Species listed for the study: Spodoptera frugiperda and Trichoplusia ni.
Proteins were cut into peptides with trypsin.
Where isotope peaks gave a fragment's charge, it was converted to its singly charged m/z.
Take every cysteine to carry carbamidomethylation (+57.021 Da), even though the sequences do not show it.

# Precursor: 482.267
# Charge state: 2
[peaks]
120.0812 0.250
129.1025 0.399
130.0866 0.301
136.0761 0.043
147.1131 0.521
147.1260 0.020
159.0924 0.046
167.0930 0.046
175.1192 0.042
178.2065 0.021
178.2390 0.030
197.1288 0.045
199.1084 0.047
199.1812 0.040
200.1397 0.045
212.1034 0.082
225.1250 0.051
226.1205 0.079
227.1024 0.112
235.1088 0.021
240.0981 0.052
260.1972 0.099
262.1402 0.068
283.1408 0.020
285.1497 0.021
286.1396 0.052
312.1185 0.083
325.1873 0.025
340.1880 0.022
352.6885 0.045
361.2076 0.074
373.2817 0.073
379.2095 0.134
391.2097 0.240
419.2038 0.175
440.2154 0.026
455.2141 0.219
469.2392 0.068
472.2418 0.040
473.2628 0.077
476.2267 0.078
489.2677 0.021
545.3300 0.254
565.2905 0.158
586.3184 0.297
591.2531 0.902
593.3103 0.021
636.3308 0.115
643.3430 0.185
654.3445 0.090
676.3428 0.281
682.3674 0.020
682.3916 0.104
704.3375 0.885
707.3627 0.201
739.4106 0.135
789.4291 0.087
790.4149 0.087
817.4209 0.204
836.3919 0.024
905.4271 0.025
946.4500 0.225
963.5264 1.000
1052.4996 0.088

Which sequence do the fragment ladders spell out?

Precursor neutral mass is 962.519 Da (m/z 482.267, charge state 2+).

Beginning at water plus a proton (19.018), read the y ions from the C-terminus:
y1 147.1131: +128.0953 = K
y2 260.1972: +113.0841 = L/I
y3 373.2817: +113.0845 = L/I
y5 545.3300: +172.0483 = a gap that may be D + G (this step gives no order)
y6 682.3916: +137.0616 = H
y7 739.4106: +57.0190 = G
What is left from the last y ion to MH+: 224.12 = residues left unassigned

The b series is read from the N-terminus and starts from a proton (1.007):
b? 225.1250: +224.1177 = residues left unassigned
b? 419.2038: +194.0788 = a gap that may be G + H (this step gives no order)
b? 476.2267: +57.0229 = G
b? 591.2531: +115.0264 = D
b? 704.3375: +113.0844 = L/I
b? 817.4209: +113.0834 = L/I
Step from the last b ion to MH+ less water: 128.10 = K

Result: [224.1177 Da]GHGDLLK, incomplete where a mass is shown. Mass does not tell L from I, so L stands for either.

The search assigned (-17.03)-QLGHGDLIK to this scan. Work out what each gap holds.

(-17.03)-QL accounts for the 224.1177 gap (calc. 224.116).
Whole peptide: calculated 962.519 Da, measured 962.519.

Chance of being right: 0.99
Assignments: 147.1131 y1+, 260.1972 y2+, 373.2817 y3+, 545.3300 y5+, 682.3916 y6+, 739.4106 y7+, 225.1250 b2+, 419.2038 b4+, 476.2267 b5+, 591.2531 b6+, 704.3375 b7+, 817.4209 b8+, 129.1025 y1-H2O+, 130.0866 y1-NH3+, 361.2076 y7-H2O++, 197.1288 a2+, 391.2097 a4+, 676.3428 a7+, 789.4291 a8+, 473.2628 prec-H2O++, 963.5264 prec+, 286.1396 internal GDL